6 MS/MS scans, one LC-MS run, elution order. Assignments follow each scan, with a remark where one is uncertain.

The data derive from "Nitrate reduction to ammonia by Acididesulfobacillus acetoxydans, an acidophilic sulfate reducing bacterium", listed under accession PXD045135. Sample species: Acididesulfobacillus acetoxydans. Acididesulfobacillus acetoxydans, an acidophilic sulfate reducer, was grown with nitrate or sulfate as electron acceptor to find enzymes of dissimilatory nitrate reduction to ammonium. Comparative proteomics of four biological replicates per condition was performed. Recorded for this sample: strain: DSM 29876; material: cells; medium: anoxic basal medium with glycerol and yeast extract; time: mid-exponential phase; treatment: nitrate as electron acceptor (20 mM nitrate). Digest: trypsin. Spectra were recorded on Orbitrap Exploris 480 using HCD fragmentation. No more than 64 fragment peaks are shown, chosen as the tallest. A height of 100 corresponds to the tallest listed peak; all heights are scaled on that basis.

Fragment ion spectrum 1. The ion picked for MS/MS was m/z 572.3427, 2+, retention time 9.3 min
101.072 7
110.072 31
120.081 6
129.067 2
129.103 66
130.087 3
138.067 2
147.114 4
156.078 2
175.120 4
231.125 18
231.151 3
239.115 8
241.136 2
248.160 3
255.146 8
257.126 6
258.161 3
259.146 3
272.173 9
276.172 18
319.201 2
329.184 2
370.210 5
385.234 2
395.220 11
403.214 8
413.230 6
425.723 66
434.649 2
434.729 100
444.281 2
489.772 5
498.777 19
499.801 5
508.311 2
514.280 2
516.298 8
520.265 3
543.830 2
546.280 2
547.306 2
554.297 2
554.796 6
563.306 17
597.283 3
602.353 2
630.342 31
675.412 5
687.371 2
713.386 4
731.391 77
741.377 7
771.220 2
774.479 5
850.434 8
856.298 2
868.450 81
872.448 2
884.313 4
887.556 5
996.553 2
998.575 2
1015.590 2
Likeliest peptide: GAQLVKEVATK
Match confidence: probable
Close rivals: none in contention
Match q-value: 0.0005
Source protein: Chaperonin GroEL (groEL, A0A8S0XW11)
Protein positions: 69-79
Observed mass: 1142.671 Da
Identified fragments: 147.114 is y1, 248.160 is y2, 319.201 is y3, 547.306 is y5, 675.412 is y6, 774.479 is y7, 887.556 is y8, 444.281 is y8++, 508.311 is y9++, 543.830 is y10++, 129.067 is b2, 257.126 is b3, 370.210 is b4, 129.103 is y1-H2O, 130.087 is y1-NH3, 998.575 is y9-NH3, 499.801 is y9-NH3++, 239.115 is b3-H2O, 101.072 is a2

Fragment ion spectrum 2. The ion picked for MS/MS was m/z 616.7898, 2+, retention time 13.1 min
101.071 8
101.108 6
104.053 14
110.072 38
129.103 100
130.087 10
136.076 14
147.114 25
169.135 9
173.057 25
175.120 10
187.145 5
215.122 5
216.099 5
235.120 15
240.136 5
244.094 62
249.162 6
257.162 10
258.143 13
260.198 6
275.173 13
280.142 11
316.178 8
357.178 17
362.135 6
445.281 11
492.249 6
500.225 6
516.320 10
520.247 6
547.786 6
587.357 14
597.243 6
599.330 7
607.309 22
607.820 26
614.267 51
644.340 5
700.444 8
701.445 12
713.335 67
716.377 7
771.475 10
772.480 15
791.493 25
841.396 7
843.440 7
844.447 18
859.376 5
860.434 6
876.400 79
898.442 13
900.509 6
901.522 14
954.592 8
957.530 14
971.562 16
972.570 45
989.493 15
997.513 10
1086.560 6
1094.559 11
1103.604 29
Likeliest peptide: DGALYVNN(-nh3)GNGR
Match confidence: outside chance
Close rivals: DGALYVNNGN(-nh3)GR (outside chance); DGALYVN(-nh3)NGNGR (outside chance)
Too few site-determining ions to place the modification firmly.
Observed mass: 1231.565 Da
Identified fragments (first sequence): 175.120 is y1, 500.225 is y5, 614.267 is y6, 713.335 is y7, 876.400 is y8, 989.493 is y9, 173.057 is b2, 244.094 is b3, 357.178 is b4, 520.247 is b5, 597.243 is y6-NH3, 859.376 is y8-NH3, 216.099 is a3, 492.249 is a5, 136.076 is Y immonium

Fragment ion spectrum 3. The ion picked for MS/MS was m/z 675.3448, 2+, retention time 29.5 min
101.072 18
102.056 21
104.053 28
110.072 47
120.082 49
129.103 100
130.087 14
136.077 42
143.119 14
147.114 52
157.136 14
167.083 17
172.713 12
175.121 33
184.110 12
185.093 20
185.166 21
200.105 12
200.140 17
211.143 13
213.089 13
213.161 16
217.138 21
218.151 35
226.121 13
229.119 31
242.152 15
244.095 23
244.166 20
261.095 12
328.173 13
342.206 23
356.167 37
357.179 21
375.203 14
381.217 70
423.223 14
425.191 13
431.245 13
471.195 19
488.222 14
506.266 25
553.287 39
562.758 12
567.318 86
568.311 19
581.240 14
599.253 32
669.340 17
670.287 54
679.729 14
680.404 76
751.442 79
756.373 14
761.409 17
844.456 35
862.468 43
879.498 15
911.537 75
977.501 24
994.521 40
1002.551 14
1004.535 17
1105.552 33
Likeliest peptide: (pyro)-EMLDQALSVYAK
Match confidence: favoured
Close rivals: none in contention
Observed mass: 1348.675 Da
Identified fragments: 147.114 is y1, 218.151 is y2, 381.217 is y3, 567.318 is y5, 680.404 is y6, 751.442 is y7, 879.498 is y8, 994.521 is y9, 356.167 is b3, 471.195 is b4, 599.253 is b5, 670.287 is b6, 129.103 is y1-H2O, 130.087 is y1-NH3, 200.140 is y2-H2O, 862.468 is y8-NH3, 431.245 is y8-H2O++, 977.501 is y9-NH3, 581.240 is b5-H2O, 328.173 is a3, 200.105 is internal QA, 229.119 is internal LD, 244.095 is internal DQ, 357.179 is internal LDQ, 488.222 is internal MLDQ, 101.072 is Q immonium, 102.056 is E immonium, 104.053 is M immonium, 136.077 is Y immonium

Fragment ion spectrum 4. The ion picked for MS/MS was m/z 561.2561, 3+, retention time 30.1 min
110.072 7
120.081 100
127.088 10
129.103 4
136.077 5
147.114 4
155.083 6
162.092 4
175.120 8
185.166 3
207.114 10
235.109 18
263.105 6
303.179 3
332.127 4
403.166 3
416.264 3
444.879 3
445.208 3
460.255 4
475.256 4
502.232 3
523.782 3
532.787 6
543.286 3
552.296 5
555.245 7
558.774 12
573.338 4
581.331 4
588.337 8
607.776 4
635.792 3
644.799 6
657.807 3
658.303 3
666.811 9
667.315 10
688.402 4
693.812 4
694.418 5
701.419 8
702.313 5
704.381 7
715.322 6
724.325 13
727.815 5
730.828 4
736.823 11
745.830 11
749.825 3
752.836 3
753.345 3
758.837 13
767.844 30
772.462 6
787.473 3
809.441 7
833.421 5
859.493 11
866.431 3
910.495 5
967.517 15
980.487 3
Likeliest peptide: FSDTDLVSYAEIQR, carrying a potassium ion in place of a proton (+37.956 Da) at an undetermined site
Match confidence: probable
Close rivals: none in contention
Source protein: Sulphite reductase, subunit A (DEACI_4025, A0A8S0WIA2)
Protein positions: 35-48
Observed mass: 1680.746 Da
Identified fragments: 175.120 is y1, 303.179 is y2, 416.264 is y3, 502.232 is y8++, 558.774 is y9++, 666.811 is y11++, 444.879 is y11+++, 724.325 is y12++, 767.844 is y13++, 235.109 is b2, 607.776 is y10-NH3++, 657.807 is y11-H2O++, 658.303 is y11-NH3++, 715.322 is y12-H2O++, 758.837 is y13-H2O++, 332.127 is b3-H2O, 207.114 is a2, 555.245 is p-H2O+++, 120.081 is F immonium, 136.077 is Y immonium, 667.315 is y11++ 13C

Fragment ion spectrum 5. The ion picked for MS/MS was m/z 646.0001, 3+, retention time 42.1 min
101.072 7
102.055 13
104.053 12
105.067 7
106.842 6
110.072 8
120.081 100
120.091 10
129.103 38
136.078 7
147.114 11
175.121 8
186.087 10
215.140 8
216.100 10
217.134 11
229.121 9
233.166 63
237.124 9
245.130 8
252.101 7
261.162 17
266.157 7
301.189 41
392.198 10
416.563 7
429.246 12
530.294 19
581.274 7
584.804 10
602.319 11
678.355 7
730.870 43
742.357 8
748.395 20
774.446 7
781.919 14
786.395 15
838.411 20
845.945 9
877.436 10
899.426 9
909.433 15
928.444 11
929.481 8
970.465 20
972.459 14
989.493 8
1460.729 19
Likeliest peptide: FLSQPFFVAEAFTGAPGK + a sodium ion in place of a proton (+21.982 Da) (site open)
Match confidence: probable
Close rivals: none in contention
Source protein: ATP synthase subunit beta (atpD, A0A8S0XAE2)
Protein positions: 403-420
Observed mass: 1934.978 Da
Identified fragments: 147.114 is y1, 301.189 is y3, 429.246 is y5, 530.294 is y6, 748.395 is y8, 899.426 is y9, 970.465 is y10, 1460.729 is y14, 730.870 is y14++, 838.411 is y16++, 261.162 is b2, 129.103 is y1-H2O, 233.166 is a2, 216.100 is internal SQ, 217.134 is internal PF-CO, 245.130 is internal PF, 392.198 is internal PFF, 101.072 is Q immonium, 120.081 is F immonium

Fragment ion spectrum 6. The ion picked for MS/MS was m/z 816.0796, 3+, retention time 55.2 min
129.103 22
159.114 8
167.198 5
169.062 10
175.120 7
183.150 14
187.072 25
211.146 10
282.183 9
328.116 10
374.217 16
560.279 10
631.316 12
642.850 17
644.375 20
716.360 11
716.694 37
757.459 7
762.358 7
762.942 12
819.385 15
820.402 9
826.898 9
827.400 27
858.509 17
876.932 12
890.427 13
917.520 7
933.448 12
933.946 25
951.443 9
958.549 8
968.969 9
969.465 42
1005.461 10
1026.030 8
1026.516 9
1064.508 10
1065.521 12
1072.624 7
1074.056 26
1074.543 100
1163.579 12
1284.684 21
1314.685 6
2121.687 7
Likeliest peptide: EGIPLANVVVDALQDAGMAADGAAR, carrying a sodium ion in place of a proton (+21.982 Da) at an undetermined site
Match confidence: probable
Close rivals: none in contention
Source protein: D-lysine 5,6-aminomutase alpha subunit (DEACI_2074, A0A8S0W384)
Protein positions: 59-83
Observed mass: 2445.217 Da
Identified fragments: 175.120 is y1, 374.217 is y4, 560.279 is y6, 631.316 is y7, 762.358 is y8, 819.385 is y9, 890.427 is y10, 1005.461 is y11, 826.898 is y17++, 933.448 is y19++, 968.969 is y20++, 1074.056 is y22++, 716.360 is y22+++, 187.072 is b2, 1065.521 is y22-NH3++, 169.062 is b2-H2O, 282.183 is internal PLA, 933.946 is y19++ 13C